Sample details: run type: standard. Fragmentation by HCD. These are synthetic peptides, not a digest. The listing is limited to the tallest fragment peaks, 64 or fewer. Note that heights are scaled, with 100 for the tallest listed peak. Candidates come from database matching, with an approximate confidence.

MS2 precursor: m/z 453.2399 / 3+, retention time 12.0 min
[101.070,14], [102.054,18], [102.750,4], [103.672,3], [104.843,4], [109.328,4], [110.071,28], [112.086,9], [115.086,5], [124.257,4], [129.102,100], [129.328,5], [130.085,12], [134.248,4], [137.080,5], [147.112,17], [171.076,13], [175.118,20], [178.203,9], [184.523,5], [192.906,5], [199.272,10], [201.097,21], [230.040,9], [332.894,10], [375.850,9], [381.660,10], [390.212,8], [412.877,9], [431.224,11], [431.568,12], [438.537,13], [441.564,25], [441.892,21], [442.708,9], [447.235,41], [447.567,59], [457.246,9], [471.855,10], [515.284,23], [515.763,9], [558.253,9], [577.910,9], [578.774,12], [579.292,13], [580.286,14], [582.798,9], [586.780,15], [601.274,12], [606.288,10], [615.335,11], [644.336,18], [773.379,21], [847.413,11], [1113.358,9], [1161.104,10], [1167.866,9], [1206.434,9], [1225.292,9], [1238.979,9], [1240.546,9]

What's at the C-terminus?
Lysine, K.

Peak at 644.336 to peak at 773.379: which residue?
Delta = 129.043; match: glutamate (E) (residue mass 129.043).

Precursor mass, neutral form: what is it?
The m/z less the proton mass (1.00728), all multiplied by 3, is 1356.698 Da.

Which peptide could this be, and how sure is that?
QSLKQEEDRPK - high

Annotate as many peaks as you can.
101.070: a1, 102.054: Imm-E, 112.086: Imm-R-NH3, 129.102: y1-H2O, 130.085: y1-NH3, 147.112: y1, 442.708: y7-NH3++, 447.235: prec-H2O+++, 447.567: prec-NH3+++, 515.284: y4, 615.335: y10++, 644.336: y5, 773.379: y6

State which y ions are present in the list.
y1, y4, y5, y6 and y10.

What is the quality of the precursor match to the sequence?
Taking 453.2405 as the calculated m/z, the error equals -1.4 ppm.